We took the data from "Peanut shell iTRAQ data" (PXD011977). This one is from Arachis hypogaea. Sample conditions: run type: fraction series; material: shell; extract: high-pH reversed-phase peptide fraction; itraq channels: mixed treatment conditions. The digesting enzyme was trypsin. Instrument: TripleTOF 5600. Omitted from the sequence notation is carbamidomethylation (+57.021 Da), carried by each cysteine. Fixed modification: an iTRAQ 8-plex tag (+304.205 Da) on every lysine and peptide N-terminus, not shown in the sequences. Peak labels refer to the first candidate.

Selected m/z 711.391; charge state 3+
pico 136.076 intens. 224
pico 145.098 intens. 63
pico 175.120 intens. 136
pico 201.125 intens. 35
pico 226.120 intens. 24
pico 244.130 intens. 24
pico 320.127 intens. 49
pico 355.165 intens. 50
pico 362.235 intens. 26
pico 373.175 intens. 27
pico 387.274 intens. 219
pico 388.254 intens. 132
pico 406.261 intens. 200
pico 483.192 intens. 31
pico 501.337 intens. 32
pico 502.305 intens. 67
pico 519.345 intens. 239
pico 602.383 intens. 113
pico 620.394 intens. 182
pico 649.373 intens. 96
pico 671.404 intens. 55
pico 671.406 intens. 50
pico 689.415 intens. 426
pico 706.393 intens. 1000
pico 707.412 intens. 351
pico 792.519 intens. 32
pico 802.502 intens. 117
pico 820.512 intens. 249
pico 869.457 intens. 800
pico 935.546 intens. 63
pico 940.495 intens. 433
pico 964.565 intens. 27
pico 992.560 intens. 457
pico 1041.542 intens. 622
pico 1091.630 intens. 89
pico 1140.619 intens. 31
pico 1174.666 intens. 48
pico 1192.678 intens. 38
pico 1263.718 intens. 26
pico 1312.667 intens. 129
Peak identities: y1 = 175.120; y3 = 387.274; y4 = 502.305; y5 = 649.373; y6 = 706.393; y7 = 869.457; y8 = 940.495; y9 = 1041.542; y10 = 1140.619; y12 = 1312.667; b1 = 406.261; b2 = 519.345; b3 = 620.394; b5 = 820.512; b6 = 935.546; b7 = 992.560; b8 = 1091.630; b9 = 1192.678; b10 = 1263.718; b2-H2O = 501.337; b3-H2O = 602.383; b4-H2O = 689.415; b5-H2O = 802.502; b9-H2O = 1174.666; a5 = 792.519; a7 = 964.565; int SL = 201.125; int GFD = 320.127; int SLN[Deamidated]G = 373.175; int YGFD = 483.192; immonium Y = 136.076
Sequences that fit:
1. TLTSLN[Deamidated]GVTAYGFDLVR, probability 99%
PTMs: deamidation on N6; Cleavages seen: 14 of 16; Observed mass: 2131.151 Da; Order not fixed by the main ion series: S4-L5, L15-V16